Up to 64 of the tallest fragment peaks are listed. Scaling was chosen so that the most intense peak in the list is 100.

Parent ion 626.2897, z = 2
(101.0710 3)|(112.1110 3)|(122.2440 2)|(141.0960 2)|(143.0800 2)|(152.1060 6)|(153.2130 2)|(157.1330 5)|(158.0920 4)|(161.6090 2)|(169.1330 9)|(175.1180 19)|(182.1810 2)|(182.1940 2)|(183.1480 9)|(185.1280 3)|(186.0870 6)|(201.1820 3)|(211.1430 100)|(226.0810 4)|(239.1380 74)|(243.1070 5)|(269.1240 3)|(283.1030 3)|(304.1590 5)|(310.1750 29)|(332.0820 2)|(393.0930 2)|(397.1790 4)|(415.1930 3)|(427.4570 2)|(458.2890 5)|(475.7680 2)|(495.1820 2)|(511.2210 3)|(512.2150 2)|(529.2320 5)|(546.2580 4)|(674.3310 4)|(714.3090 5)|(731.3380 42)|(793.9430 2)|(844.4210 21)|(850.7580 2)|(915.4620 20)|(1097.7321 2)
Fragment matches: 175.1180 y1+ +R; 304.1590 y2+ +E; 546.2580 y4+ +NQ; 731.3380 y6+ +GQ; 844.4210 y7+ +I; 915.4620 y8+ +A; 158.0920 y1-NH3+; 415.1930 y3-NH3+; 529.2320 y4-NH3+; 714.3090 y6-NH3+; 239.1380 b2-H3PO4+; 310.1750 b3-H3PO4+; 157.1330 int IA-CO; 185.1280 int IA; 186.0870 int GQ; 243.1070 int QN; 101.0710 immonium Q
Peptide candidates:
1) (ac)-T(ph)IAIGQNQER, confident
PTMs: acetylation on the N-terminus and phosphorylation on T1
Chemical formula: C48H83N16O21P
Precursor error: -0.6 ppm
Backbone bonds with an ion: 6 of 9
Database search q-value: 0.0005
Species: Phaeodactylum tricornutum
Neutral mass: 1250.565 Da
Order not shown by the fragments: T1-I2, G5-Q6, N7-Q8

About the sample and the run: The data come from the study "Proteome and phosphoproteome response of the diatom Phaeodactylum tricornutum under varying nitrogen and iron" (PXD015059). Species: Phaeodactylum tricornutum. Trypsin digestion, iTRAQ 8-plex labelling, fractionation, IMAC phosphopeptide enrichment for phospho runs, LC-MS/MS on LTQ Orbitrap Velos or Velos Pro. Experimental condition: material: cells. Cleavage enzyme: trypsin. Acquisition instrument: LTQ Orbitrap Velos.